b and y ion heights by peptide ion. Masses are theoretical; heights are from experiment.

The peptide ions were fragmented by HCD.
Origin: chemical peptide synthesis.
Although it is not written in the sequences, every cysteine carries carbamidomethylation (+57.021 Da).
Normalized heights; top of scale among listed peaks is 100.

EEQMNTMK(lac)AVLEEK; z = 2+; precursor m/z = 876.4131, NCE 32
147.113(57) "y1+"
259.092(43) "b2+"
276.155(51) "y2+"
387.151(60) "b3+"
405.198(39) "y3+"
518.192(7) "b4+"
518.282(100) "y4+"
617.350(46) "y5+"
688.388(73) "y6+"
733.282(6) "b6+"
811.892(12) "y13++"
888.504(42) "y7+"
1019.544(43) "y8+"
1120.592(32) "y9+"
1135.476(2) "b9+"
1234.635(68) "y10+"
1365.675(28) "y11+"

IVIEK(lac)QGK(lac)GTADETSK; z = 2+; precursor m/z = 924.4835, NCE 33
147.113(30) "y1+"
213.160(100) "b2+"
234.145(21) "y2+"
326.244(16) "b3+"
335.193(25) "y3+"
455.286(14) "b4+"
464.235(26) "y4+"
579.262(89) "y5+"
650.299(26) "y6+"
655.403(7) "b5+"
697.344(10) "y12++"
751.347(17) "y7+"
808.368(72) "y8+"
1008.484(13) "y9+"
1065.506(72) "y10+"
1193.564(14) "y11+"
1393.681(17) "y12+"
1522.723(10) "y13+"

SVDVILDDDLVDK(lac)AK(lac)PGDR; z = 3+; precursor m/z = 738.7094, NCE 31
175.119(33) "y1+"
187.108(26) "b2+"
222.614(7) "y4++"
290.146(4) "y2+"
302.135(48) "b3+"
322.672(2) "y5++"
347.167(10) "y3+"
401.203(28) "b4+"
444.220(100) "y4+"
458.248(1) "y7++"
514.287(16) "b5+"
515.762(5) "y8++"
627.371(3) "b6+"
644.336(29) "y5+"
679.352(4) "y11++"
715.373(37) "y6+"
742.398(1) "b7+"
750.377(1) "b13++"
794.378(1) "y13++"
857.425(2) "b8+"
915.489(18) "y7+"
934.480(6) "b16++"
972.452(6) "b9+"
1014.510(1) "y17++"
1030.516(38) "y8+"
1085.536(3) "b10+"
1129.585(10) "y9+"
1242.669(2) "y10+"
1299.631(1) "b12+"
1357.696(2) "y11+"
1499.748(1) "b13+"
1587.750(1) "y13+"
1813.918(1) "y15+"